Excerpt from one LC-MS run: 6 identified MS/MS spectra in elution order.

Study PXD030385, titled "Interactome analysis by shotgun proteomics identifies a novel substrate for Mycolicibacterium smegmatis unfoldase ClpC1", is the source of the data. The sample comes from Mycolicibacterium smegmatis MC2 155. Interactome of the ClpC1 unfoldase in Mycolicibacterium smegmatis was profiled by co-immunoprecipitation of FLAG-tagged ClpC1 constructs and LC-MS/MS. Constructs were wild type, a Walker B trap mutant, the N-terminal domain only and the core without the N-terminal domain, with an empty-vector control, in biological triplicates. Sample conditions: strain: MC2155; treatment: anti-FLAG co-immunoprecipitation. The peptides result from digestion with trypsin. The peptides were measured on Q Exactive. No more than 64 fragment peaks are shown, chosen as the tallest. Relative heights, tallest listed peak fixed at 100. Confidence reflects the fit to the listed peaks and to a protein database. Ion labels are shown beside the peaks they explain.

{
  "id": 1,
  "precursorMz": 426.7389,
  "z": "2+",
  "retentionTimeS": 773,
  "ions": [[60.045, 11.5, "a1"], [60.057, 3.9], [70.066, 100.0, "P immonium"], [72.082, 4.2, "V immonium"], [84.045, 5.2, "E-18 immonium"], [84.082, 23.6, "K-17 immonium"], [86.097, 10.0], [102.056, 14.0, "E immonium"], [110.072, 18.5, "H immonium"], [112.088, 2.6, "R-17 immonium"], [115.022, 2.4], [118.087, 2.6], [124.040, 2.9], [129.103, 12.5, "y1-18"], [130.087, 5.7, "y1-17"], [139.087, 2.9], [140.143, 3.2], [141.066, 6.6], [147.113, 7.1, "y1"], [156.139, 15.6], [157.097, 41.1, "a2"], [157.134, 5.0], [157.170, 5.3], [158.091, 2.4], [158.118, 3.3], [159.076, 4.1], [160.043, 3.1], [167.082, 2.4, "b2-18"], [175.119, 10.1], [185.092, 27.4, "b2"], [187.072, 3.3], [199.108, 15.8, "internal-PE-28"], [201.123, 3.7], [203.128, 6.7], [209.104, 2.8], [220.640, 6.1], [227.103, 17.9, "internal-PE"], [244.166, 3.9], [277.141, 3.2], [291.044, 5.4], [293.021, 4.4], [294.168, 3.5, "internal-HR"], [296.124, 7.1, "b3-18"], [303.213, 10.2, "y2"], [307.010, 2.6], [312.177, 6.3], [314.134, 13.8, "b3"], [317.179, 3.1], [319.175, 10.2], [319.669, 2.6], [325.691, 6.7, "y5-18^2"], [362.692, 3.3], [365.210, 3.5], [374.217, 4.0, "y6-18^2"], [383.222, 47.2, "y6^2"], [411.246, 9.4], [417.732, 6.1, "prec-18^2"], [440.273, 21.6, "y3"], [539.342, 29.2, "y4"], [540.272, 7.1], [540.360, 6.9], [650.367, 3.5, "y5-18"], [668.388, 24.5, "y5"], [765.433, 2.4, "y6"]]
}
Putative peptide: SPEVHRK
Confidence: 99%
Alternatives: none in contention
Elemental formula: C36H61N13O11
Bonds covered: 6 of 6
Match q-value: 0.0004

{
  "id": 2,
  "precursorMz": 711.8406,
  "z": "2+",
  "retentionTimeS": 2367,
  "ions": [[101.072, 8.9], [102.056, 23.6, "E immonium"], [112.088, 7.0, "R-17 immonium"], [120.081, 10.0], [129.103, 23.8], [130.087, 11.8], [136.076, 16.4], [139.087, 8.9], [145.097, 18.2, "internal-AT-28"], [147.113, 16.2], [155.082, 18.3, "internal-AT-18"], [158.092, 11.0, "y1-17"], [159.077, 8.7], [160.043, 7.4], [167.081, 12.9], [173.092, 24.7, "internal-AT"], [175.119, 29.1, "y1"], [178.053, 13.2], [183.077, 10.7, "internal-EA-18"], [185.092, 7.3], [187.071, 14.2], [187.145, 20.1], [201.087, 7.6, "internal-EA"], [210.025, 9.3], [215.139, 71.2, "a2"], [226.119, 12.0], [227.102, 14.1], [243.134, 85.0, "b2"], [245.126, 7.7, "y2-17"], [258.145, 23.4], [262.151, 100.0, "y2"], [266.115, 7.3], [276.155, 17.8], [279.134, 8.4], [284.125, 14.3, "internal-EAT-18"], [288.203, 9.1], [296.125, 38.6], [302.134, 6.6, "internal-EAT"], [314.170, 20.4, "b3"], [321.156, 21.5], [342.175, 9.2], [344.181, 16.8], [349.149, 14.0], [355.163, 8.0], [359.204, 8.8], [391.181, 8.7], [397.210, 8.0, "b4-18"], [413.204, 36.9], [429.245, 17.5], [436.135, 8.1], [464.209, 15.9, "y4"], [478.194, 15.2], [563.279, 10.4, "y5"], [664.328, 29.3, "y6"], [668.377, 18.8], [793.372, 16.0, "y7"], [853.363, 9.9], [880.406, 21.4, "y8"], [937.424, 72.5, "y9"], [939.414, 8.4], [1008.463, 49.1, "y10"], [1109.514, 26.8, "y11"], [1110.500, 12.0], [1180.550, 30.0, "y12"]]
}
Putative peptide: LEATAGSETVSDSR
Confidence: 99%
Alternatives: none in contention
Elemental formula: C56H95N17O26
Bonds covered: 11 of 13
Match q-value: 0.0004

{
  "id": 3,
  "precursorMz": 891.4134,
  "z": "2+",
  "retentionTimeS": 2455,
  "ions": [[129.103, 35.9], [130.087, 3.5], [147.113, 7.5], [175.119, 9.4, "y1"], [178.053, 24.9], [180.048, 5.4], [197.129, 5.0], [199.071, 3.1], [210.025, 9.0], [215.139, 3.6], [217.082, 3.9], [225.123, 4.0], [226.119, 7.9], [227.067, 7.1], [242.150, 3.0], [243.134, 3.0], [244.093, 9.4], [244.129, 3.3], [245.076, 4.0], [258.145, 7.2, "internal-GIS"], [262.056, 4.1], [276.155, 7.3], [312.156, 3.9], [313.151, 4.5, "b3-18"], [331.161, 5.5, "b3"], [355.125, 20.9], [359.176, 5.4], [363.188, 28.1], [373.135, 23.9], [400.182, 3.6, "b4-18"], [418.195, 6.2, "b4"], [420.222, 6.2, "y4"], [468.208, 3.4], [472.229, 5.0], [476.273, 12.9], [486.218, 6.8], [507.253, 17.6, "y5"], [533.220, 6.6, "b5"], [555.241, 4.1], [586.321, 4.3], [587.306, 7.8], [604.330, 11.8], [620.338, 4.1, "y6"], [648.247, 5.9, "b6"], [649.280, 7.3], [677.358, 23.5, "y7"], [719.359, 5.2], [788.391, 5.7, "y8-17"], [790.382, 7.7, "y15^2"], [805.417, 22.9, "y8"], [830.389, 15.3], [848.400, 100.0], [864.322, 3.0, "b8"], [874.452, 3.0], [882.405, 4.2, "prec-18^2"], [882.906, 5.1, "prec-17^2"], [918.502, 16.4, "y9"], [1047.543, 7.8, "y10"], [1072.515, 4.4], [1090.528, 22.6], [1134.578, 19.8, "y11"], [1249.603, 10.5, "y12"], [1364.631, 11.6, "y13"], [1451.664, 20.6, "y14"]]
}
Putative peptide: SDKSDDSEIQGISGSTR
Confidence: 99%
Alternatives: none in contention
Elemental formula: C69H116N22O33
Bonds covered: 13 of 16
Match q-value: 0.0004

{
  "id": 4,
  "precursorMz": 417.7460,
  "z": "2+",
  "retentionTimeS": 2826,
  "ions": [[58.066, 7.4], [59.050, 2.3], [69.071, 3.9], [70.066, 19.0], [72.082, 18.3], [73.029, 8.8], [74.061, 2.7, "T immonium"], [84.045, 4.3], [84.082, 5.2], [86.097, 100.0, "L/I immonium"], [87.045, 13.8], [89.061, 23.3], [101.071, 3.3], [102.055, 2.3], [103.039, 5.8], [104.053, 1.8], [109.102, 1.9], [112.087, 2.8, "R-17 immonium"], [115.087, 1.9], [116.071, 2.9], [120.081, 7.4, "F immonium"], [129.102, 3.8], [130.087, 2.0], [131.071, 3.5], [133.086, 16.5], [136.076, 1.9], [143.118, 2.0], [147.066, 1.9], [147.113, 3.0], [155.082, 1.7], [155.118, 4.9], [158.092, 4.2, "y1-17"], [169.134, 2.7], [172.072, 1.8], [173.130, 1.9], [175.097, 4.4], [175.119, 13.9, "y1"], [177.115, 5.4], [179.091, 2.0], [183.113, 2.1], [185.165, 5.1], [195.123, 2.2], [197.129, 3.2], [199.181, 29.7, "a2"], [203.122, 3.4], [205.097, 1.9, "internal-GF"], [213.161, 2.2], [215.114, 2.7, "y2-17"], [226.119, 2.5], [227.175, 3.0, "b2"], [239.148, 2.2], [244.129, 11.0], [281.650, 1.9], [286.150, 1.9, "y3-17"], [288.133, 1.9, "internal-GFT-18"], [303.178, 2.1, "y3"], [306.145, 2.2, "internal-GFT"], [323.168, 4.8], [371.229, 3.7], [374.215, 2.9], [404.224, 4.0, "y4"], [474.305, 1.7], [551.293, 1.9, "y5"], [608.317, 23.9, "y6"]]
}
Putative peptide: IIGFTAGR
Confidence: 99%
Alternatives: none in contention
Elemental formula: C38H63N11O10
Bonds covered: 5 of 7
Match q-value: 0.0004

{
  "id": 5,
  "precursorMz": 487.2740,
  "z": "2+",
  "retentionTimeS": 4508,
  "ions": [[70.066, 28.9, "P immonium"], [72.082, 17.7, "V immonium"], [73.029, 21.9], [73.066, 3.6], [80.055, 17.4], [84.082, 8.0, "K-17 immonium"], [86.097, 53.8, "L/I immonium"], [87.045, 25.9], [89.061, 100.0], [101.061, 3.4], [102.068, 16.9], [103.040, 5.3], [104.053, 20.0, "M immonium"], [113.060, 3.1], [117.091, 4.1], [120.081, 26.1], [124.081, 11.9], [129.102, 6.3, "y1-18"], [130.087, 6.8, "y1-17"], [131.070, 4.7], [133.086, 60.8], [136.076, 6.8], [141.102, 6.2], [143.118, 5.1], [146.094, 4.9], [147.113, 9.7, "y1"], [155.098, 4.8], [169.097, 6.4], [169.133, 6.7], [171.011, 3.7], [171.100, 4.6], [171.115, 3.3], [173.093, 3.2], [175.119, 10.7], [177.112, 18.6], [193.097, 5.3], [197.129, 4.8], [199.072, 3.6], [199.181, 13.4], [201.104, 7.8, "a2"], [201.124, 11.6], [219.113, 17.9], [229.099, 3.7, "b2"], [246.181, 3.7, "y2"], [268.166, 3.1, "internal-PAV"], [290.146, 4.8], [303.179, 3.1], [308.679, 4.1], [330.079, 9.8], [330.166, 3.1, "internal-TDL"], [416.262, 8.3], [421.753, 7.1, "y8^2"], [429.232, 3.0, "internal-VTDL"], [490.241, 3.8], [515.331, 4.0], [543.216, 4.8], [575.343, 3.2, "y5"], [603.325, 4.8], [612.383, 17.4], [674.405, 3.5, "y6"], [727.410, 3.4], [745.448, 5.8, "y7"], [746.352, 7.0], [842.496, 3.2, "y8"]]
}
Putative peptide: MPAVTDLVK
Confidence: 99%
Alternatives: none in contention
Elemental formula: C43H76N10O13S
Bonds covered: 6 of 8
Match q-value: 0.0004

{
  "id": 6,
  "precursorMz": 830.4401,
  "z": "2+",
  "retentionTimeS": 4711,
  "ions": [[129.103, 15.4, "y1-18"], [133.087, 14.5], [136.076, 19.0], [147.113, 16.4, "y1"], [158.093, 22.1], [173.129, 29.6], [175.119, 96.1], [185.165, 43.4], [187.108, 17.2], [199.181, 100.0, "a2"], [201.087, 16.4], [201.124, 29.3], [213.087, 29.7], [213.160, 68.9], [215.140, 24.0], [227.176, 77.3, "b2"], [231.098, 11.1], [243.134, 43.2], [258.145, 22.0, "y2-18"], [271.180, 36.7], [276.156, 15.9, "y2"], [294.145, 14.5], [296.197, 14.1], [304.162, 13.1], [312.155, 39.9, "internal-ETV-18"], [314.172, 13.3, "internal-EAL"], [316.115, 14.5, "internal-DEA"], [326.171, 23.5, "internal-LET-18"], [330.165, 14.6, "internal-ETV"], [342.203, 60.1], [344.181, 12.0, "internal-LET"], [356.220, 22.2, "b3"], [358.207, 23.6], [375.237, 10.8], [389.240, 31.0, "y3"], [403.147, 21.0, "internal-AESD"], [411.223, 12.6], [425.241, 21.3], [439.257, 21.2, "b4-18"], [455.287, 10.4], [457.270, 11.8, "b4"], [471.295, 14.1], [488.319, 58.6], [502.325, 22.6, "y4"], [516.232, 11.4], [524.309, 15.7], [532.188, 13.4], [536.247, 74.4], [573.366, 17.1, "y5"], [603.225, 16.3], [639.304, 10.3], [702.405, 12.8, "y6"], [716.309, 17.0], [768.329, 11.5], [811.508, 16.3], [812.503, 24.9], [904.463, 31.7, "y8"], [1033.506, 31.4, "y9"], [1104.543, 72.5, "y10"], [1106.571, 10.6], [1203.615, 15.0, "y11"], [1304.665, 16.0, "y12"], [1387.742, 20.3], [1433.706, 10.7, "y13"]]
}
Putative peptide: LLETVAESDEALLEK
Confidence: 99%
Alternatives: none in contention
Elemental formula: C72H122N16O28
Bonds covered: 12 of 14
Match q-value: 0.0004